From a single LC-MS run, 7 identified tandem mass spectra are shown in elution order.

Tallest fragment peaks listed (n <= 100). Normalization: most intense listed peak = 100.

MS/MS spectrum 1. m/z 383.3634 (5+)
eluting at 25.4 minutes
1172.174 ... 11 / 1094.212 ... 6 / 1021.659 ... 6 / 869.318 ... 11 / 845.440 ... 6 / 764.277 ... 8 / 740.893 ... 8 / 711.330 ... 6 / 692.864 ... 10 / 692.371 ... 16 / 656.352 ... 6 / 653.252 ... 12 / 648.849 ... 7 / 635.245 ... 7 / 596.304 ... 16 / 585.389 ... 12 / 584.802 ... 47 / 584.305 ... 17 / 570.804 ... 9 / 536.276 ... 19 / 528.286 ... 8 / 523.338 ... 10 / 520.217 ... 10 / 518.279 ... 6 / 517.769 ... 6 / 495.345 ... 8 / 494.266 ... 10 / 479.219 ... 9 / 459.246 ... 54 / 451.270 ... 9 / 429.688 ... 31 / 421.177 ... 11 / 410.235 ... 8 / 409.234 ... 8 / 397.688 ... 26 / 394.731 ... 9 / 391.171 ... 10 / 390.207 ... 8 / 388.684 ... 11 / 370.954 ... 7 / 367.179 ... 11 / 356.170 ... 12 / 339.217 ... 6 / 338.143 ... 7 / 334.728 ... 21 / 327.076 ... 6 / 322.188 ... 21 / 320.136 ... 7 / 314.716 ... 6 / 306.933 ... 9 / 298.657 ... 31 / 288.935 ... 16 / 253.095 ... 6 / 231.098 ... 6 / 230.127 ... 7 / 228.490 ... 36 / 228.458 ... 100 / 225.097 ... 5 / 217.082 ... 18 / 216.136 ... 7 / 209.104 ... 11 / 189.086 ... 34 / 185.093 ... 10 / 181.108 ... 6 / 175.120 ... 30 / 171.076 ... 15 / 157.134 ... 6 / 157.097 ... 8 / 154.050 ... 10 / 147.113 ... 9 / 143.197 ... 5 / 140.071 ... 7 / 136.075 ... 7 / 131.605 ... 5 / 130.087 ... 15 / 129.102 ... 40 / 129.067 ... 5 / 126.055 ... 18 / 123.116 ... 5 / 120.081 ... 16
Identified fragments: 175.120 is y1+ +R, 322.188 is y2+ +F, 459.246 is y3+ +H, 230.127 is y3++, 596.304 is y4+ +H, 298.657 is y4++, 711.330 is y5+ +D, 356.170 is y5++, 429.688 is y6++ +M(+15.99), 479.219 is y7++ +V, 217.082 is b2+ +SE, 869.318 is b8+, 397.688 is y6-CH4SO++, 421.177 is y6-NH3++, 189.086 is a2+, 320.136 is int EAH-H2O, 338.143 is int EAH, 120.081 is F immonium
Candidate peptides:
1) SEEAHAEDSVM(+15.99)DHHFR | 99%

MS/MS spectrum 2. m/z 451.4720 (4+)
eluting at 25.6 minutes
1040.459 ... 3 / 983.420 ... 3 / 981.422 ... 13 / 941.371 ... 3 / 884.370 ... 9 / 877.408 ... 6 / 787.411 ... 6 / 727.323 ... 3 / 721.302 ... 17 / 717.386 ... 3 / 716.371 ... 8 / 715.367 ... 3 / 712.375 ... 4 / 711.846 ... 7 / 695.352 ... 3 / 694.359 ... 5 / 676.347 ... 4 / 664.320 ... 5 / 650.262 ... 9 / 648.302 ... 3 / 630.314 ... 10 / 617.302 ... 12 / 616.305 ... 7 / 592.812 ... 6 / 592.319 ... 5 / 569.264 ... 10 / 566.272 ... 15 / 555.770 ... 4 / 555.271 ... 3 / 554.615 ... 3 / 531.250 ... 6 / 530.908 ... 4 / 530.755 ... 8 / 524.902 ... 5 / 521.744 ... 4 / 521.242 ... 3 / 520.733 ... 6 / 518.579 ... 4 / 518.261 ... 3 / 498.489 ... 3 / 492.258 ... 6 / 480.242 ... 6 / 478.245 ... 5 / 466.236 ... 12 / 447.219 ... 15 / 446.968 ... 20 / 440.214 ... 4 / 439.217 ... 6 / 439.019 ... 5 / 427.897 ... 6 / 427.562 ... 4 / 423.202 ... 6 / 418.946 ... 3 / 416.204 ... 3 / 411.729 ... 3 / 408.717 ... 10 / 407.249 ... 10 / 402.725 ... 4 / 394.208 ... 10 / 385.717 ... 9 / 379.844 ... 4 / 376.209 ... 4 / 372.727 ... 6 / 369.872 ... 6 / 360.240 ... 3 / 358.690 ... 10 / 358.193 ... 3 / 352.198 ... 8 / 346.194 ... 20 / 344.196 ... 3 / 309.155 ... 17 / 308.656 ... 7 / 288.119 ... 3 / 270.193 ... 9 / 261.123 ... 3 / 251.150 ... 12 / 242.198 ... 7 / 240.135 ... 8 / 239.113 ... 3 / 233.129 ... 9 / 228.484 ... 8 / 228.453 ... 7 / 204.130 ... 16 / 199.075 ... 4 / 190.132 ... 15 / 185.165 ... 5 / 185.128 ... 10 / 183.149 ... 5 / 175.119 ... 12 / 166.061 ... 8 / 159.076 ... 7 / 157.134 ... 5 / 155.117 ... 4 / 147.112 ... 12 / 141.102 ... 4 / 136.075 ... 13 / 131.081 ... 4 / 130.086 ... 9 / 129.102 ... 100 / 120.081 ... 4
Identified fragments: 147.112 is y1+ +K, 721.302 is y7+, 884.370 is y8+ +Y, 981.422 is y9+ +P, 648.302 is y12++ +GEK, 270.193 is b2+ +RI, 407.249 is b3+ +H, 204.130 is b3++, 694.359 is b6+ +TGE, 411.729 is b7++ +K, 129.102 is y1-H2O+, 130.086 is y1-NH3+, 676.347 is b6-H2O+, 402.725 is b7-H2O++, 242.198 is a2+, 446.968 is p-H2O++++, 447.219 is p-NH3++++, 288.119 is int TGE, 352.198 is int IHT, 518.261 is int EKPY, 136.075 is Y immonium
Candidate peptides:
1) RIHTGEKPYVCPDCGK | 99%

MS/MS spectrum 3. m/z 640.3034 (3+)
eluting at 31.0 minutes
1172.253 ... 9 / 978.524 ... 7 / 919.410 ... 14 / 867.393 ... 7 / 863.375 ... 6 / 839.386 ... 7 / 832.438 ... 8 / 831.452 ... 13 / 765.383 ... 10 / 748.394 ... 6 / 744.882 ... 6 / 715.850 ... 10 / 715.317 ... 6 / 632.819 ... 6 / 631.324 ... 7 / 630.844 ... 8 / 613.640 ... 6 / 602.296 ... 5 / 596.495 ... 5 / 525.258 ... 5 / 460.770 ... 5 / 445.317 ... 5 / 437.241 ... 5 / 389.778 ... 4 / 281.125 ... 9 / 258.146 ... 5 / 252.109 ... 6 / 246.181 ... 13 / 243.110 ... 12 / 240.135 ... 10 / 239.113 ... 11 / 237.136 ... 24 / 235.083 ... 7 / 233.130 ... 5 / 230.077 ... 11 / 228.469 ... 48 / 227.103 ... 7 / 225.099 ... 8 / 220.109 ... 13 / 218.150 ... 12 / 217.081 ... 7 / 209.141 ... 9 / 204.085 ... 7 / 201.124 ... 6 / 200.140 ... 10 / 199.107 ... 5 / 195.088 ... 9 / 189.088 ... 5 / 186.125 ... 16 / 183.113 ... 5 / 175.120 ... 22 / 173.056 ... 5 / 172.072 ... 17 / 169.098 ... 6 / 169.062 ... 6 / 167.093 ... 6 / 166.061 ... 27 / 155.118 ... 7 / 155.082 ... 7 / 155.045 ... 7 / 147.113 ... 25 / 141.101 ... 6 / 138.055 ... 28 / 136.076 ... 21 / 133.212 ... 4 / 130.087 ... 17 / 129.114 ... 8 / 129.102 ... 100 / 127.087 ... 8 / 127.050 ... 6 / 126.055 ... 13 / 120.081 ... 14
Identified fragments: 147.113 is y1+ +K, 218.150 is y2+ +A, 445.317 is y4+ +VK, 831.452 is y8+, 978.524 is y9+ +F, 715.850 is y13++, 765.383 is y14++ +V, 172.072 is b2+ +GN, 243.110 is b3+ +A, 129.102 is y1-H2O+, 130.087 is y1-NH3+, 200.140 is y2-H2O+, 201.124 is y2-NH3+, 155.045 is b2-NH3+, 225.099 is b3-H2O+, 120.081 is F immonium
Candidate peptides:
1) GNAM(+15.99)VEEGHFAAEDVKAK | 99%

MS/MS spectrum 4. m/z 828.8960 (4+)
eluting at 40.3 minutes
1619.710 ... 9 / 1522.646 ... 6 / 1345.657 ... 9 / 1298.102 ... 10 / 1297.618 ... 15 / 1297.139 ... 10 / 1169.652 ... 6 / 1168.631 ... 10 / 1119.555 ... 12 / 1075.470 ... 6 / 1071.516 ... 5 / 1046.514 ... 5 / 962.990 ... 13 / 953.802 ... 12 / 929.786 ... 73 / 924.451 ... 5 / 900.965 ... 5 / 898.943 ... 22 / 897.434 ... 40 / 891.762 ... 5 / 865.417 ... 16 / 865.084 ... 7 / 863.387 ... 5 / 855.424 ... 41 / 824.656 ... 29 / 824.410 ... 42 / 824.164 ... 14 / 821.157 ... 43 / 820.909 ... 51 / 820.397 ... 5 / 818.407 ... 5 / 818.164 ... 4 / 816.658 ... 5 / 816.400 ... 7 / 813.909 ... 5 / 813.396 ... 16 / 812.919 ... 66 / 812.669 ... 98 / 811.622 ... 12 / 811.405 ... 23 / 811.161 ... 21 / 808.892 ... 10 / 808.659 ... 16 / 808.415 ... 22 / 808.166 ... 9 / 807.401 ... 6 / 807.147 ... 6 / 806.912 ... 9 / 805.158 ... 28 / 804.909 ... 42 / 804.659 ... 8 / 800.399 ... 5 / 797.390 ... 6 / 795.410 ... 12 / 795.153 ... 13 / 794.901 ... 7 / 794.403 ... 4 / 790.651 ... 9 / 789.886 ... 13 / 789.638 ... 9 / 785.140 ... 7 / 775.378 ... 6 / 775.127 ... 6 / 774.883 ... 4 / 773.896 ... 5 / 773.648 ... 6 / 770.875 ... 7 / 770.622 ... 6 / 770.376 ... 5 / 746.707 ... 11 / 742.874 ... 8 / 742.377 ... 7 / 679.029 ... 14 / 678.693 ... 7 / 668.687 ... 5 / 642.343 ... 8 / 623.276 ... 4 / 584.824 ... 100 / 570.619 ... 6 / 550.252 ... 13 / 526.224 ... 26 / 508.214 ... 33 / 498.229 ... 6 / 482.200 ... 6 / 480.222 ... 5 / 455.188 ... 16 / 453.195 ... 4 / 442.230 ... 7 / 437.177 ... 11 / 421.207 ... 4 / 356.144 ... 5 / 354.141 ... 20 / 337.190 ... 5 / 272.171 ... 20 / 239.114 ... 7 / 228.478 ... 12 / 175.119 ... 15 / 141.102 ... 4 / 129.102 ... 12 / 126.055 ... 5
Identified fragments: 175.119 is y1+ +R, 337.190 is y6++, 1168.631 is y11+, 584.824 is y11++, 642.343 is y12++ +D, 742.377 is y14++ +AE, 855.424 is y16++ +PE, 570.619 is y16+++, 898.943 is y17++ +S, 962.990 is y18++ +K, 1119.555 is y21++ +PTD, 746.707 is y21+++, 865.084 is y24+++ +PEE, 1345.657 is y25++ +P, 897.434 is y25+++, 929.786 is y26+++ +P, 354.141 is b3+ +SEH, 455.188 is b4+ +T, 526.224 is b5+ +A, 623.276 is b6+ +P, 1075.470 is b10+, 437.177 is b4-H2O+, 508.214 is b5-H2O+, 498.229 is a5+, 356.144 is int PEE, 421.207 is int PPPE, 442.230 is int PTDK, 453.195 is int PPEE, 550.252 is int PPPEE, 742.874 is y14++ isotope, 865.417 is y24+++ isotope
Candidate peptides:
1) SEHTAPPPEEPTDKSPEAEDPLGVERTPSGR | 99%

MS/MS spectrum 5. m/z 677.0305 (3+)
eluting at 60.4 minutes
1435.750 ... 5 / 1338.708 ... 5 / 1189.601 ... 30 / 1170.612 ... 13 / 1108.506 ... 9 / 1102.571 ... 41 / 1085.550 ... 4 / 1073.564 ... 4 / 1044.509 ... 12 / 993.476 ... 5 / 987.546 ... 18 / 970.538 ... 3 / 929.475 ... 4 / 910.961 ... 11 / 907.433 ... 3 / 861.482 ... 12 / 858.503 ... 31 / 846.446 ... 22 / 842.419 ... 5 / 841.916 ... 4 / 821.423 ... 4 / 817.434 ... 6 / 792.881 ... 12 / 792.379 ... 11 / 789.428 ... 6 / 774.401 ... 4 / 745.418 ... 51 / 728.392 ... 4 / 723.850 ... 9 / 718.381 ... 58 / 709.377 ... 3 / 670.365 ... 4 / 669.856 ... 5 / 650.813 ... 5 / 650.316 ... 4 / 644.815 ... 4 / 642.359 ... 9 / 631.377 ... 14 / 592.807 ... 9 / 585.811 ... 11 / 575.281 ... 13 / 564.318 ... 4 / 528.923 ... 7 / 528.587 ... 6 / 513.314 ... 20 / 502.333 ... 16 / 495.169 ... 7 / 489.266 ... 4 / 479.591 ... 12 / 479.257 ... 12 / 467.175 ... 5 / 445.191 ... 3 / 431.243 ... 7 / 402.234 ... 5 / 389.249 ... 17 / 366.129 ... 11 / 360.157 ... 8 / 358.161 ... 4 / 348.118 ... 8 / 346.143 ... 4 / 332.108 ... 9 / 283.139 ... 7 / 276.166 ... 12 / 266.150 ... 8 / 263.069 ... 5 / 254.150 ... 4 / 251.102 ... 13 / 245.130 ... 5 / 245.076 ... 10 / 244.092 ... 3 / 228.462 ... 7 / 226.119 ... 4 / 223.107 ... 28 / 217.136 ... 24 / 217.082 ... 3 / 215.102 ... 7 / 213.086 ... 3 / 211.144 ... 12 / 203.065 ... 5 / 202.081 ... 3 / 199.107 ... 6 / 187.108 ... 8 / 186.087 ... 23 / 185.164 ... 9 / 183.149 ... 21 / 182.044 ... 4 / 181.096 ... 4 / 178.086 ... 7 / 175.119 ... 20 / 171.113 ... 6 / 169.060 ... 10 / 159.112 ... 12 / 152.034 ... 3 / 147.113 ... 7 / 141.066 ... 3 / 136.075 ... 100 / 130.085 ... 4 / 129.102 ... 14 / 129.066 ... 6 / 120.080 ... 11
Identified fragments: 147.113 is y1+ +K, 402.234 is y4+ +PAS, 489.266 is y5+ +S, 861.482 is y8+ +PFK, 431.243 is y8++, 1073.564 is y10+ +PD, 1170.612 is y11+ +P, 585.811 is y11++, 1338.708 is y13+ +PA, 669.856 is y13++, 1435.750 is y14+ +P, 718.381 is y14++, 817.434 is y16++ +PT, 186.087 is b2+ +GQ, 283.139 is b3+ +P, 129.102 is y1-H2O+, 130.085 is y1-NH3+, 709.377 is y14-H2O++, 169.060 is b2-NH3+, 120.080 is F immonium
Candidate peptides:
1) GQPLPTPPAPPDPFKSPASK | 99%

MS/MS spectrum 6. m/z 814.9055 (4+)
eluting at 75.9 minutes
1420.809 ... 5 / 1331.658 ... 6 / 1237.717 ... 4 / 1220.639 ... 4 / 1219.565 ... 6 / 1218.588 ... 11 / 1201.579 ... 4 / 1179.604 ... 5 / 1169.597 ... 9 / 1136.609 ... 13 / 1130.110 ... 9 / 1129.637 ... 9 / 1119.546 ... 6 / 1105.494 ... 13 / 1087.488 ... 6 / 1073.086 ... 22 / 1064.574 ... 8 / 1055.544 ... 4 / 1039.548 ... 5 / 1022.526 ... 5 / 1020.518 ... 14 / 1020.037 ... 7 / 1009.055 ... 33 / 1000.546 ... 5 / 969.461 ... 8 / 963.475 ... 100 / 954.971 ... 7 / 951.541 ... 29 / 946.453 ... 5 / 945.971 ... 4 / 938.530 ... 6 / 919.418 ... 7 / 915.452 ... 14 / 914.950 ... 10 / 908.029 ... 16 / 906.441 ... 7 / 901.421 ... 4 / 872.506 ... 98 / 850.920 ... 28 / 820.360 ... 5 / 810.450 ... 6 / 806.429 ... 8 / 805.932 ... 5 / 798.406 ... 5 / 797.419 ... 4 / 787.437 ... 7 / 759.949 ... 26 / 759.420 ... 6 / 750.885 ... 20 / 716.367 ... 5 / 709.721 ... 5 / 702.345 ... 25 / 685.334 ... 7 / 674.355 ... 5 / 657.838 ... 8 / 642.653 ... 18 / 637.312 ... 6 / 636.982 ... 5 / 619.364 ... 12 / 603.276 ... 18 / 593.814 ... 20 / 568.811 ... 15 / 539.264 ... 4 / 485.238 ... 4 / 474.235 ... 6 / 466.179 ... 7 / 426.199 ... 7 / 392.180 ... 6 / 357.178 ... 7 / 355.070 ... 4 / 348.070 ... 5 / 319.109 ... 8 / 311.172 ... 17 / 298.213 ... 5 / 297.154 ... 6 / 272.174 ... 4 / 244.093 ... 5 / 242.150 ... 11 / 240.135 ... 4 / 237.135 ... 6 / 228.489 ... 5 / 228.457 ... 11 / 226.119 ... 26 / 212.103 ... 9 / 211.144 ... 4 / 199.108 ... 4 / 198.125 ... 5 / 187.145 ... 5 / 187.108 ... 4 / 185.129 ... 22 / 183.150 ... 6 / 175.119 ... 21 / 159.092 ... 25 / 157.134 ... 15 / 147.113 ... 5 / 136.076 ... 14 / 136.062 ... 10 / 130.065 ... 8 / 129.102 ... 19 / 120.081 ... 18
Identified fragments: 175.119 is y1+ +R, 593.814 is y11++, 657.838 is y12++ +Q, 750.885 is y13++ +W, 850.920 is y15++ +AE, 914.950 is y16++ +Q, 963.475 is y17++ +P, 642.653 is y17+++, 1020.037 is y18++ +L, 1169.597 is y20++ +WI, 820.360 is b7+, 919.418 is b8+ +V, 1105.494 is b9+ +W, 1218.588 is b10+ +I, 1331.658 is b11+ +L, 906.441 is y16-NH3++, 954.971 is y17-NH3++, 240.135 is b2-H2O+, 901.421 is b8-H2O+, 1087.488 is b9-H2O+, 1219.565 is b21-NH3++, 297.154 is int PQA, 426.199 is int PQAE, 120.081 is F immonium, 159.092 is W immonium, 915.452 is y16++ isotope
Candidate peptides:
1) EKFGDQDVWILPQAEWQPGETLRGTAER | 90%

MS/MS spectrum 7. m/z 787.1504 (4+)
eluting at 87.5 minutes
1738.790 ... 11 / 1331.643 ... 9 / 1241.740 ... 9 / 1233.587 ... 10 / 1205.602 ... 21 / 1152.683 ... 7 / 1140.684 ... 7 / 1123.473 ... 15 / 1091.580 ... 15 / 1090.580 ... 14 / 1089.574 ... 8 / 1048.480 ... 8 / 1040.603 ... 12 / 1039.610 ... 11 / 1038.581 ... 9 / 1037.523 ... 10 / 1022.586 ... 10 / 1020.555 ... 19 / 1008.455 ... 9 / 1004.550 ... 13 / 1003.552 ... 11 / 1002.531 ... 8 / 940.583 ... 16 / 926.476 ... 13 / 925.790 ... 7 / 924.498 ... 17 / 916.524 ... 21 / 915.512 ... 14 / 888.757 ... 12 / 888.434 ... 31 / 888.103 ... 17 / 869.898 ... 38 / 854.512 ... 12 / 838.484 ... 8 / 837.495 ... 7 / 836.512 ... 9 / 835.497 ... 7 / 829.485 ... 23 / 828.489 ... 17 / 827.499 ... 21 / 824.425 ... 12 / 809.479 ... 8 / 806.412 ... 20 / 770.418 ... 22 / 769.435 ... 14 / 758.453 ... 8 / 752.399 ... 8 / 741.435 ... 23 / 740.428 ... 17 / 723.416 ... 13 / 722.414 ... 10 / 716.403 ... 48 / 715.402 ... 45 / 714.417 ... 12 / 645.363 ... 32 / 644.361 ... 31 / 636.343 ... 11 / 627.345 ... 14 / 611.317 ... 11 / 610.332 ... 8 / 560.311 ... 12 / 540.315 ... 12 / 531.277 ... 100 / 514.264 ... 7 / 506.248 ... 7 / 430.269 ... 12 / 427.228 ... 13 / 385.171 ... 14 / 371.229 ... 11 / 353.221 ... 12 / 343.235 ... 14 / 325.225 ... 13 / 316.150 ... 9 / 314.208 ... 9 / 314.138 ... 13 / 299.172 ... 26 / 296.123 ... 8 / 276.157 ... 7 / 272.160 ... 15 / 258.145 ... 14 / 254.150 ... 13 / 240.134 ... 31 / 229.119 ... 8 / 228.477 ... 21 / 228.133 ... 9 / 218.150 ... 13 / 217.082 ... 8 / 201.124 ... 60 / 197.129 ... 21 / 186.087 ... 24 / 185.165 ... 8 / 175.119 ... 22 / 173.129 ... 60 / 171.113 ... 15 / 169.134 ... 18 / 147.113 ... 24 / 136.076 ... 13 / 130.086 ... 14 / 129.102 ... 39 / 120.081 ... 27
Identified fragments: 147.113 is y1+ +K, 276.157 is y2+ +E, 506.248 is y4+ +TE, 1008.455 is y8+, 1123.473 is y9+ +D, 1738.790 is y14+, 869.898 is y14++, 1048.480 is y17++ +EID, 1233.587 is y20++ +IEK, 1331.643 is y22++ +PV, 888.103 is y22+++, 925.790 is y23+++ +L, 171.113 is b2+ +LG, 272.160 is b3+ +T, 371.229 is b4+ +V, 129.102 is y1-H2O+, 130.086 is y1-NH3+, 258.145 is y2-H2O+, 254.150 is b3-H2O+, 353.221 is b4-H2O+, 1003.552 is b18-NH3++, 343.235 is a4+, 120.081 is F immonium, 888.434 is y22+++ isotope
Candidate peptides:
1) LGTVLPVIEKEIDPENFKDIMEETEEK | 90%
Looks chimeric with: TVLGQQILGQLDSSSLALPSEAK (3+, m/z 785.76): 201.124 is b2+, 218.150 is y2+, 314.208 is b3+, 531.277 is y5+, 627.345 is b6+, 644.361 is y6+, 715.402 is y7+, 740.428 is b7+, 828.489 is y8+, 915.512 is y9+, 1089.574 is y11+

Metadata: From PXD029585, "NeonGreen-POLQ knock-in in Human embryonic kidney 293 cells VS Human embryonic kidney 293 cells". Sample source (organism): Homo sapiens. Pull-down of endogenously NeonGreen-tagged DNA polymerase theta (Polθ) from nuclear extracts of HEK-293T knock-in cells to identify its binding partners, compared with the same beads incubated in extracts of untagged parental HEK cells. The study addresses how Polθ repairs DNA double-strand breaks in mitosis and interacts with homologous recombination proteins; three independent experiments were analysed. Conditions of this sample: strain: HEK-293T; material: nuclear extract; extract: mNeonGreen-Trap immunoprecipitation. Proteins were proteolysed with trypsin. Instrument and fragmentation method: Orbitrap Exploris 480, HCD.